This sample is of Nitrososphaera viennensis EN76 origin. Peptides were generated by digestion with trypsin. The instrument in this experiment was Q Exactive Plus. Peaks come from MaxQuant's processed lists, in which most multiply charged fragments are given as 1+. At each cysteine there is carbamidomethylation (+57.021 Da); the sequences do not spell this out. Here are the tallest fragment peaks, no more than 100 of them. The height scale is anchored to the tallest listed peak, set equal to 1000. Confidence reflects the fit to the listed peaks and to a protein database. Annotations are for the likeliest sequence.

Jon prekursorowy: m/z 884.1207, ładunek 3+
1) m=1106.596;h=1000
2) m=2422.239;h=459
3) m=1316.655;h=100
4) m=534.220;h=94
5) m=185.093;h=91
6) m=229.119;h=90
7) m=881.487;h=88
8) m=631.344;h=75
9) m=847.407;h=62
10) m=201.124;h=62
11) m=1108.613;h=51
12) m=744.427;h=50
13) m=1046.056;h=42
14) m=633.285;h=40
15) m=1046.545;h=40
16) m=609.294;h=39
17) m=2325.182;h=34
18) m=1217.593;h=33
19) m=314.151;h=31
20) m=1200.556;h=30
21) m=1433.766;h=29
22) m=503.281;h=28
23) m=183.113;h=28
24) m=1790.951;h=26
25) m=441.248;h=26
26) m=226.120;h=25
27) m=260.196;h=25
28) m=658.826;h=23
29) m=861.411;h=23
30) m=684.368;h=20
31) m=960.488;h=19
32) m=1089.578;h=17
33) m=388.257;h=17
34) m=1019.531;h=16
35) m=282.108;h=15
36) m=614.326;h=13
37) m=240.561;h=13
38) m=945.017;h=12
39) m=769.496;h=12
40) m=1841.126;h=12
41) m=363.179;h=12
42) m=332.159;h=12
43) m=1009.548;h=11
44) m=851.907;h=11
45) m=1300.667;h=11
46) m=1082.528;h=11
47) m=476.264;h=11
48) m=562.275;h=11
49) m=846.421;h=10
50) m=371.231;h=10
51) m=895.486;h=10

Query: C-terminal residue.
Lysine, i.e. K.

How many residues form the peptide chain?
Residues: 23.

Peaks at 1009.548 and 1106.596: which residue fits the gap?
Delta = 97.048; match: proline (P) (residue mass 97.053).

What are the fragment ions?
1106.596 -> y9, 2422.239 -> y21, 534.220 -> internal-PSFSD, 185.093 -> internal-PS, 229.119 -> b2, 881.487 -> y7, 631.344 -> y5, 201.124 -> a2, 744.427 -> y6, 1046.056 -> y18++, 633.285 -> internal-PSFSDV, 2325.182 -> y20, 1217.593 -> b11, 314.151 -> internal-PSF-H2O, 1433.766 -> y12, 503.281 -> y4, 441.248 -> y7++, 226.120 -> internal-PQ, 260.196 -> y2, 861.411 -> b8, 1089.578 -> y9-NH3, 388.257 -> y3, 614.326 -> y5-NH3, 945.017 -> y16++, 363.179 -> internal-PQH, 332.159 -> internal-PSF, 1009.548 -> y8, 476.264 -> internal-PQHI, 371.231 -> y3-NH3, 895.486 -> y15++

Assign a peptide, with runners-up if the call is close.
IDPSFSDVKDINNVPQHIQDQIK
Match confidence: 0.99

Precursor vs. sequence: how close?
The m/z should be 884.1206 in theory, so the error is +0.2 ppm.

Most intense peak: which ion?
The m/z 1106.596 peak is y9, meaning the last 9 residues (PQHIQDQIK), charge 1+.

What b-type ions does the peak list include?
b2, b8 and b11.

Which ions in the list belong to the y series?
y2, y3, y4, y5, y6, y7, y8, y9, y12, y15, y16, y18, y20 and y21.